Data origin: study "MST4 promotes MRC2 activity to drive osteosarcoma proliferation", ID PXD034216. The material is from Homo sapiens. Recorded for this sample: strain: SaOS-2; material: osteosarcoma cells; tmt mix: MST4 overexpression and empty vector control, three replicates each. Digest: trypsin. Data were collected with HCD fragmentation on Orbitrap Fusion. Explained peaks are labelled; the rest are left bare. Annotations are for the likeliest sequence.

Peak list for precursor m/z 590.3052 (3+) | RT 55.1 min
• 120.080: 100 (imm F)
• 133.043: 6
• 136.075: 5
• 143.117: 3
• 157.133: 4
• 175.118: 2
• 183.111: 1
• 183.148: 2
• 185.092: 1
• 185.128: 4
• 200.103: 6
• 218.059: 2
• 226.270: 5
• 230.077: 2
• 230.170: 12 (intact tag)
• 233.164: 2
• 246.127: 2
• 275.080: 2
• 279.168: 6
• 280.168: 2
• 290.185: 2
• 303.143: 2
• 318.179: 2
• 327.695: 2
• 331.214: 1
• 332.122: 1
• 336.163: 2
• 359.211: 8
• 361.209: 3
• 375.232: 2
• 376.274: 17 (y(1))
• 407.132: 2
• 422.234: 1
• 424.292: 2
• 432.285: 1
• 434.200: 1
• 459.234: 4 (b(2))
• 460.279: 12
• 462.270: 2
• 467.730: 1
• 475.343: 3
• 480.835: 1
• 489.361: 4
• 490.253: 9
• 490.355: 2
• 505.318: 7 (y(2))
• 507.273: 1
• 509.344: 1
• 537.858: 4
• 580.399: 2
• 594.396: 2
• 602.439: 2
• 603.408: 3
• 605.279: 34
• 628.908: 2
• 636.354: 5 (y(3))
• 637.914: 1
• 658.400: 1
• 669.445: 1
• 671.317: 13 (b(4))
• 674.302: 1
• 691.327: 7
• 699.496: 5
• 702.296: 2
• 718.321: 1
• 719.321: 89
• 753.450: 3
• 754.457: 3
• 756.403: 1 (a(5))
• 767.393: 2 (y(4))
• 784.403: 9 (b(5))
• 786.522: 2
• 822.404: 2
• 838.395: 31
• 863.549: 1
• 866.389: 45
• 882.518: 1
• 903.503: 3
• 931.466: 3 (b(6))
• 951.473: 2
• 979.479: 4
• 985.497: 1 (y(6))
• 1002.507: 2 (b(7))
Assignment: (tmt)-DNPDLFAMMEK(tmt)
Chance of being right: 0.99
Mods: a TMT 6/10/11-plex tag on the N-terminus and a TMT 6/10/11-plex tag on K11
Formula: C72[13C]8H127N15[15N]2O23S2
Calculated mass: 1767.8941 Da
Intensity explained: 32%
Protein: WD repeat-containing protein 35 (WDR35, Q9P2L0)
Position in protein: 604-614
Measured neutral mass: 1767.894 Da
Stretches of unproven order: D1-N2, P3-D4